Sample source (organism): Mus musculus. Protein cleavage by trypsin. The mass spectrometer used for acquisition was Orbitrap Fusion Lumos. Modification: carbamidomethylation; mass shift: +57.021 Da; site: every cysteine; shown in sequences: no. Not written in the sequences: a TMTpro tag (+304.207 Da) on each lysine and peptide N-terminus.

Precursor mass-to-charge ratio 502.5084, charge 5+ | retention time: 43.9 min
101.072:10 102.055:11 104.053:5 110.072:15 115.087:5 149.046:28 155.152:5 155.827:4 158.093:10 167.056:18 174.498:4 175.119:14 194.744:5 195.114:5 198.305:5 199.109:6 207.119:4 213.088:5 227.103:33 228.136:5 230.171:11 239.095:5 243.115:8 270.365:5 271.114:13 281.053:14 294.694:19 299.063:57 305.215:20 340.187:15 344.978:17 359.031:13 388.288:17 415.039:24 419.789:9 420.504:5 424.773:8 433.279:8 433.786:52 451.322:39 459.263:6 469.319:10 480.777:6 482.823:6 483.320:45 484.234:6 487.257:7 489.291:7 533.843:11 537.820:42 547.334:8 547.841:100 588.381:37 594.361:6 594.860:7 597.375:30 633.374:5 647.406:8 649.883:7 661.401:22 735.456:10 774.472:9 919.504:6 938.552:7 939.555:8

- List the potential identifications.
  EKVEVQLPELFHK (prob. 0.99)

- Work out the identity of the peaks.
  547.84 [b(4)(2+)], 433.79 [b(2)(2+)], 483.32 [b(3)(2+)], 537.82 [y(6)(2+)], 451.32 [y(1)], 588.38 [y(2)], 227.10 [PE internal], 597.38 [b(5)(2+)], 661.40 [b(6)(2+)], 305.22 [intact tag], 294.69 [y(2)(2+)], 340.19 [LPE internal], 110.07 [imm H], 102.06 [imm E], 735.46 [y(3)], 101.07 [imm Q], 424.77 [y(4)(2+)], 594.86 [y(7)(2+) 13C], 649.88 [y(8)-NH3(2+)], 489.29 [y(5)(2+)], 487.26 [PELF internal], 594.36 [y(7)(2+)], 480.78 [y(5)-NH3(2+)], 199.11 [PE-CO internal], 228.14 [VQ internal]

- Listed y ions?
  y1, y2, y3, y4, y5, y6 and y7.

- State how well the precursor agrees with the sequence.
  The m/z should be 502.5059 in theory, so the error is +4.9 ppm.

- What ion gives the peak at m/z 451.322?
  For m/z 451.322, the assignment is y(1): the last residue (K), charge 1+.

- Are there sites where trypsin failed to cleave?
  The peptide has 1, after K2.